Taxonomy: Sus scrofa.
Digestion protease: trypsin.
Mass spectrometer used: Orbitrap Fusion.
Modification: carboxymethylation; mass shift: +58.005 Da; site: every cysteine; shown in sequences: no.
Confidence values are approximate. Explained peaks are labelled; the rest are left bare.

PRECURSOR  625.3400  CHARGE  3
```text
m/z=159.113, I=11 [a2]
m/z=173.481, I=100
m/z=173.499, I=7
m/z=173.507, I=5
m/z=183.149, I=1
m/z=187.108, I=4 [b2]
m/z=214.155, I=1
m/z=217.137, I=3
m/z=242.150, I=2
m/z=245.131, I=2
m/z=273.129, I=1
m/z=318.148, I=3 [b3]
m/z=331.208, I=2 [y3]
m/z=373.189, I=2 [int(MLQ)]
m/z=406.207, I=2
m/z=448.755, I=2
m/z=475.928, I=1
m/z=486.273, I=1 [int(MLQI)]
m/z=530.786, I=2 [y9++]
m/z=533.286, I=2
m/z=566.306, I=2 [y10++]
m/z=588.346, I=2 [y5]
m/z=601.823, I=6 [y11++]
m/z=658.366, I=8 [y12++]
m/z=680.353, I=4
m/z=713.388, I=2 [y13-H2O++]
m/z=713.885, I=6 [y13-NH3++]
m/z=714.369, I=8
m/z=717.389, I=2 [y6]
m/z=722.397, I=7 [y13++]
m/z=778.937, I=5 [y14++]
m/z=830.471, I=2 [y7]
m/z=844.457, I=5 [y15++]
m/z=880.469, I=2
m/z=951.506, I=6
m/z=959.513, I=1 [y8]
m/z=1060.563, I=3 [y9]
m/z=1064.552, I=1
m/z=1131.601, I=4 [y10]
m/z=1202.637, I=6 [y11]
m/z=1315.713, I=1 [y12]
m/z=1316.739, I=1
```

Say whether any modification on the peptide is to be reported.
Modifications to report: none.

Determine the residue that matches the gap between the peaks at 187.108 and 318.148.
Here the gap is 131.040, a match for methionine (M) with its residue mass of 131.040.

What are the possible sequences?
SVMLQIAATELEKEVGR, probability 99%